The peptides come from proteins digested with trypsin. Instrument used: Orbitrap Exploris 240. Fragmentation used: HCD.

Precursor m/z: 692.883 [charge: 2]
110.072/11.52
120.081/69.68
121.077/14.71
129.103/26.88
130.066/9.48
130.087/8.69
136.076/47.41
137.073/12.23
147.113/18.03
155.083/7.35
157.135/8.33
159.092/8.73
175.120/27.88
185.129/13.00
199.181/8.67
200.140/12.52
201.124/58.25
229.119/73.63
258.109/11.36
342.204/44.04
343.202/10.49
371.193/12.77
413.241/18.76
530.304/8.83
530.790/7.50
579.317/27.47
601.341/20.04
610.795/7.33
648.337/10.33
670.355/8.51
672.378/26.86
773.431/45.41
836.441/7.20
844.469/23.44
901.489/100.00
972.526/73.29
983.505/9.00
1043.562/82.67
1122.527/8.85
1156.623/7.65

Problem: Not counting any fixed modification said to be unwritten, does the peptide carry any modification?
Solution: No, none to report.

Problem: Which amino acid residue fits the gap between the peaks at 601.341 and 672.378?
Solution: Gap 71.037: alanine (A), residue mass 71.037.

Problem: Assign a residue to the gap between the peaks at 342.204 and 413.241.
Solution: Delta = 71.037; match: alanine (A) (residue mass 71.037).

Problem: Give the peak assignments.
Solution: 901.489 y9, 1043.562 y11, 229.119 b2, 972.526 y10, 201.124 a2, 773.431 y7, 342.204 b3, 175.120 y1, 672.378 y6, 844.469 y8, 601.341 y5, 413.241 b4, 185.129 int IA, 530.304 y4, 157.135 int IA-CO

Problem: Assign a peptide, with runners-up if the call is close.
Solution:
  DLIAAGATAANQLR (99%)

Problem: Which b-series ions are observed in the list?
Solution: b2, b3 and b4.